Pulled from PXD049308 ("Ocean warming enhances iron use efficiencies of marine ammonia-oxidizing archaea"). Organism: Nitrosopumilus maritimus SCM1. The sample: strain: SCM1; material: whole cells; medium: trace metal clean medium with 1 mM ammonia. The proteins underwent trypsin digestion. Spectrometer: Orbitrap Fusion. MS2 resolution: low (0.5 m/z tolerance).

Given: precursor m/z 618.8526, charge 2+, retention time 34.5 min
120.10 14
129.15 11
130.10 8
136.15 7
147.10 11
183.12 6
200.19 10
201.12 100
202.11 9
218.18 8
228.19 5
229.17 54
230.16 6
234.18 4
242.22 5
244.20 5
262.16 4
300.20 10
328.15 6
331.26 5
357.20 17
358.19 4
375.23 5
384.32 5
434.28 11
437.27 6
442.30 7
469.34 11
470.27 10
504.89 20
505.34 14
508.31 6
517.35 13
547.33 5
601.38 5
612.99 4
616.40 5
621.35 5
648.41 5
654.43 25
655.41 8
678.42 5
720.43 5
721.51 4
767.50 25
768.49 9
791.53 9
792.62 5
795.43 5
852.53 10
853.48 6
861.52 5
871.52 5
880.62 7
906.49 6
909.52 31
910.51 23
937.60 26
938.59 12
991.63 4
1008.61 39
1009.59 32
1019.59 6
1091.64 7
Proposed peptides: {"DLAGLIHADIAK": "99%"}
Error: +2.6 ppm
Intensity explained: 67%
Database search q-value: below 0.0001
Protein match: GTP-binding protein HSR1-related (Nmar_1534, A9A4X6)
Residues: 352-363
Taxon: Nitrosopumilus maritimus
Neutral mass: 1235.691 Da
Matched peaks: [(147.10, "y(1)"), (218.18, "y(2)"), (331.26, "y(3)"), (517.35, "y(5)"), (654.43, "y(6)"), (767.50, "y(7)"), (384.32, "y(7)^2"), (880.62, "y(8)"), (937.60, "y(9)"), (469.34, "y(9)^2"), (1008.61, "y(10)"), (504.89, "y(10)^2"), (229.17, "b(2)"), (300.20, "b(3)"), (357.20, "b(4)"), (470.27, "b(5)"), (720.43, "b(7)"), (791.53, "b(8)"), (906.49, "b(9)"), (1019.59, "b(10)"), (129.15, "y(1)-H2O"), (200.19, "y(2)-H2O"), (201.12, "a(2)"), (442.30, "a(5)"), (358.19, "b(4) iso1"), (655.41, "y(6) iso1"), (768.49, "y(7) iso1"), (792.62, "b(8) iso1"), (938.59, "y(9) iso1"), (1009.59, "y(10) iso1")]